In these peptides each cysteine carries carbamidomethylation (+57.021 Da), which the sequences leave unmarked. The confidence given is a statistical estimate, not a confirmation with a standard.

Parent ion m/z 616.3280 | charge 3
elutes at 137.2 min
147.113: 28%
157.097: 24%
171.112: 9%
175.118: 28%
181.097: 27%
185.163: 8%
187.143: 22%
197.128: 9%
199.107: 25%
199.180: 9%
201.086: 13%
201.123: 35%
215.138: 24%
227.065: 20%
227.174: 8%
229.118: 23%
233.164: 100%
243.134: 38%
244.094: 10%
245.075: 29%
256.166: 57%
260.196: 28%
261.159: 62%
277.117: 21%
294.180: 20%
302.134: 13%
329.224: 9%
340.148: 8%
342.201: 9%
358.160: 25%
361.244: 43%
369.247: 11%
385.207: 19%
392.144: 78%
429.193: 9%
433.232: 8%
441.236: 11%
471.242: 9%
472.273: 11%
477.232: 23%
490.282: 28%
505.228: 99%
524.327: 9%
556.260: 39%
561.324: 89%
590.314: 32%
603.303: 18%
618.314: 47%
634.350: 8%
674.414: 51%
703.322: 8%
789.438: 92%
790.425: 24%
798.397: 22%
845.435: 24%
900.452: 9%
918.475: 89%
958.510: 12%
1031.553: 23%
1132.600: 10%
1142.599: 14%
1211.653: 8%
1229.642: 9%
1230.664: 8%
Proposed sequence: IFEDIPTLEDLAETLK
Estimated confidence: 99%
Modifications: none; Formula: C84H135N17O29; Calculated monoisotopic mass: 1845.9612 Da; Precursor error: +0.5 ppm; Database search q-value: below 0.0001; From protein: Gamma-interferon-inducible protein 16 (IFI16, Q16666); Residues: 68-83
Peak assignments: y1 147.113, internal-PT-CO 171.112, internal-PT-H2O 181.097, internal-TL-CO 187.143, internal-TL-H2O 197.128, internal-PT 199.107, internal-AE 201.086, internal-DI-CO 201.123, internal-TL 215.138, internal-ED-H2O 227.065, internal-DI 229.118, a2 233.164, internal-LE 243.134, internal-ED 245.075, y2 260.196, b2 261.159, internal-FE 277.117, internal-AET 302.134, internal-EDI-H2O 340.148, internal-EDI 358.160, y3 361.244, internal-FED 392.144, internal-PTLE 441.236, internal-LEDL 471.242, y4-H2O 472.273, a4 477.232, y4 490.282, b4 505.228, internal-PTLED 556.260, y5 561.324, a5 590.314, b5 618.314, y6 674.414, y7 789.438, b7-H2O 798.397, y8-H2O 900.452, y8 918.475, y9 1031.553, y10 1132.600, y11-H2O 1211.653, y11 1229.642

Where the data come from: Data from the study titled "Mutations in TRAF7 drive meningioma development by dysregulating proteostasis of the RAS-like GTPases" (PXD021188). Origin (species): Homo sapiens. Recorded for this sample: material: primary meningeal cells; extract: tryptic digest, total proteome. Digest: trypsin. The instrument used was Q Exactive HF.